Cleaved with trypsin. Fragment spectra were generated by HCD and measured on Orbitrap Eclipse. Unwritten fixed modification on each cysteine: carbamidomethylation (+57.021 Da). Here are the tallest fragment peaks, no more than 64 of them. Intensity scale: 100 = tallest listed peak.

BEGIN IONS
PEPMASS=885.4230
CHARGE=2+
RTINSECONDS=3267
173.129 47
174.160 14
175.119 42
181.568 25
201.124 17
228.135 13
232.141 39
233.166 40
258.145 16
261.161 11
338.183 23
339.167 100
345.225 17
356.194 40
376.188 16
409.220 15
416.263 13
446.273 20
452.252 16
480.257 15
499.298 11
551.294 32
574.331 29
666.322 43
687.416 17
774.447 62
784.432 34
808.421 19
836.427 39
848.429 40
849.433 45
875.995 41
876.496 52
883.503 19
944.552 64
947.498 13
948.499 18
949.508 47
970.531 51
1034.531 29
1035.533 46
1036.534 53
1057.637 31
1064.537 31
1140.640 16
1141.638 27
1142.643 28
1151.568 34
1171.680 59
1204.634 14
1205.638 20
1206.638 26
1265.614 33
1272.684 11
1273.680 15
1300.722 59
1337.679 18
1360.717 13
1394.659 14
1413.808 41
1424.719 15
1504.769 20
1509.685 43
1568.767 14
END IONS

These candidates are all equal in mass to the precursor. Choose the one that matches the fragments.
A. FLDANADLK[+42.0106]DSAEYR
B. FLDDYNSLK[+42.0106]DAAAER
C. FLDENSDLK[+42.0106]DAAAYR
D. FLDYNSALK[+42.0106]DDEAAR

The peptide is FLDENSDLK[+42.0106]DAAAYR (C). For the b and y ions, the match counts are 6 for A, 5 for B, 15 for C and 5 for D.

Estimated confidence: 0.99
Assignments:
m/z 175.119: y1
m/z 338.183: y2
m/z 409.220: y3
m/z 480.257: y4
m/z 551.294: y5
m/z 666.322: y6
m/z 836.427: y7
m/z 949.508: y8
m/z 1064.537: y9
m/z 1151.568: y10
m/z 1265.614: y11
m/z 1394.659: y12
m/z 1509.685: y13
m/z 261.161: b2
m/z 376.188: b3
m/z 233.166: a2